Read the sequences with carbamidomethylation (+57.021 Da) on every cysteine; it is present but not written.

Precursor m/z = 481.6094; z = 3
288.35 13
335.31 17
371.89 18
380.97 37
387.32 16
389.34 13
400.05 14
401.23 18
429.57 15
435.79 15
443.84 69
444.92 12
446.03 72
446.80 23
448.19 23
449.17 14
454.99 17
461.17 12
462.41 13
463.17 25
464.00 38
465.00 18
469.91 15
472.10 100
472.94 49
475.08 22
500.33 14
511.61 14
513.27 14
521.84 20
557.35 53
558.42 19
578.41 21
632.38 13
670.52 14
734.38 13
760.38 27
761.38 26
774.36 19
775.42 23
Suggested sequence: KGQM[Oxidation]PSQIGVLLR
How sure: 99%
Chemical formula: C62H111N19O18S | Mass error: -0.8 ppm | Intensity explained: 32% | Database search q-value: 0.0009 | Precursor neutral mass: 1441.806 Da | Stretches of unproven order: K1-M4, P5-S6, L12-R13
Ion assignments:
- 288.35: y2
- 401.23: y3
- 500.33: y4
- 557.35: y5
- 670.52: y6
- 400.05: y7++
- 461.17: b4
- 387.32: b7++
- 472.10: b9++
- 521.84: b10++
- 578.41: b11++
- 558.42: y5 13C

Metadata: Proteolytic enzyme: trypsin. Note that fragmentation was by CID. Fragment tolerance: 0.5 m/z.